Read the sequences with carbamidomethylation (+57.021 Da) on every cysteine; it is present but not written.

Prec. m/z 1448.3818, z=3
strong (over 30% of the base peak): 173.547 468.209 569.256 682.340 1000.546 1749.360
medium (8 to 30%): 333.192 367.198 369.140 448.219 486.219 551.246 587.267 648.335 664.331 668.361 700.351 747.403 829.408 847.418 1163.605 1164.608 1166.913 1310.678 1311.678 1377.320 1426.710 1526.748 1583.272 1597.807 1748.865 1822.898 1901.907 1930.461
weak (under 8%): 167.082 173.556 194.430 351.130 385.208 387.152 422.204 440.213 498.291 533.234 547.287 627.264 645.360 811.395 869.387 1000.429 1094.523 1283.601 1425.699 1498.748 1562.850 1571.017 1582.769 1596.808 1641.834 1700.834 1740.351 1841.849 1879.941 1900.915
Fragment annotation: 333.19 (y2), 448.22 (y3), 547.29 (y4), 648.34 (y5), 747.40 (y6), 1000.55 (y9), 1163.61 (y10), 1310.68 (y11), 1425.70 (y12), 1526.75 (y13), 1900.92 (y16), 1748.87 (y31^2), 387.15 (b4), 486.22 (b5), 587.27 (b6), 700.35 (b7), 847.42 (b8), 369.14 (b4-H2O), 468.21 (b5-H2O), 569.26 (b6-H2O), 682.34 (b7-H2O), 829.41 (b8-H2O), 385.21 (int(PSVT)), 498.29 (int(PSVTL)), 627.26 (int(PPSSEE)), 645.36 (int(PSVTLF)), 1164.61 (y10 iso1), 1311.68 (y11 iso1), 1426.71 (y12 iso1), 1901.91 (y16 iso1)
Best hit: (+27.99)-SSPSVTLFPPSSEELETNKATLVCTITDFYPGVVTVDWK (0.15) or S(+27.99)SPSVTLFPPSSEELETNKATLVCTITDFYPGVVTVDWK (0.10) or SS(+27.99)PSVTLFPPSSEELETNKATLVCTITDFYPGVVTVDWK (0.10) or SSPS(+27.99)VTLFPPSSEELETNKATLVCTITDFYPGVVTVDWK (0.10)
Positional isomers that this scan does not fully resolve.
Measured neutral mass: 4342.124 Da

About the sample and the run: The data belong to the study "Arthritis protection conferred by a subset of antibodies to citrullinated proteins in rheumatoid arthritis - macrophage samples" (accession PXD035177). organism=Mus musculus. The sample: material: macrophage protein extract; treatment: LPS stimulation overnight; dose: 500 ng/ml LPS; extract: immunoprecipitation with biotinylated monoclonal antibody. Proteolysis: trypsin. MS/MS on Orbitrap Fusion Lumos, fragmentation by HCD.